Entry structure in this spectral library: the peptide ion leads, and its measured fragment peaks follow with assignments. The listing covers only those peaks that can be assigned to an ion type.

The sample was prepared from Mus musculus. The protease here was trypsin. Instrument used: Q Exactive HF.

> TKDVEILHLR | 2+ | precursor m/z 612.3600
175.12; 17 <y1>
212.14; 12 <b2-H2O>
213.12; 3 <b2-NH3>
230.15; 34 <b2>
288.20; 8 <y2>
327.17; 6 <b3-H2O>
345.18; 24 <b3>
416.25; 3 <a4>
425.26; 19 <y3>
444.24; 6 <b4>
497.79; 3 <y8^2>
538.35; 23 <y4>
561.83; 16 <y9^2>
573.29; 2 <b5>
603.35; 3 <prec-H2O^2>
651.43; 25 <y5>
780.47; 50 <y6>
879.54; 36 <y7>
977.54; 3 <y8-NH3>
994.57; 100 <y8>
Match confidence: very strong, 99%